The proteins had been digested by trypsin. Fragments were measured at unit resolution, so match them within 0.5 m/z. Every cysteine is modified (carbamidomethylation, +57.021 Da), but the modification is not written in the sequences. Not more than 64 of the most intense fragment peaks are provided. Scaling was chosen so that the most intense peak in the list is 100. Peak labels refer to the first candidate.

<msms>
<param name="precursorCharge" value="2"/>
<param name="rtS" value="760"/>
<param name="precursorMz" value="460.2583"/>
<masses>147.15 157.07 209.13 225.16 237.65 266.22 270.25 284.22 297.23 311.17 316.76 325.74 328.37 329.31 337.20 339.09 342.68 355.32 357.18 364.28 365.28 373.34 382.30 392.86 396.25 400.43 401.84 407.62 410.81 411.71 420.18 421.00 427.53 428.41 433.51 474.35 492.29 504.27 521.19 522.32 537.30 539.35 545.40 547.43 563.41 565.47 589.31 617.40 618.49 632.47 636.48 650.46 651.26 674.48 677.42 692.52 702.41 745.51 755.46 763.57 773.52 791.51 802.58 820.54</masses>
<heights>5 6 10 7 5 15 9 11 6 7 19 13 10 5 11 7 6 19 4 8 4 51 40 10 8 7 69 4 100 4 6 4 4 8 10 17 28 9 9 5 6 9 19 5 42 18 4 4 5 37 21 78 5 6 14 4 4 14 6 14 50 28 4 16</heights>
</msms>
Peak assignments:
147.15 → y1
284.22 → y2
355.32 → y3
492.29 → y4
563.41 → y5
650.46 → y6
325.74 → y6++
763.57 → y7
382.30 → y7++
820.54 → y8
410.81 → y8++
157.07 → b2
270.25 → b3
357.18 → b4
428.41 → b5
565.47 → b6
636.48 → b7
773.52 → b8
266.22 → y2-H2O
474.35 → y4-H2O
545.40 → y5-H2O
373.34 → y7-H2O++
802.58 → y8-H2O
401.84 → y8-H2O++
547.43 → b6-H2O
618.49 → b7-H2O
755.46 → b8-H2O
745.51 → y7-H2O or a8
Top hit: VGLSAHAHK
Probability: 0.99
Molecular formula: C40H66N14O11
Precursor mass error: -1.6 ppm
Intensity explained: 69%
Bond coverage: 8 of 8
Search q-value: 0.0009
Stretches of unproven order: none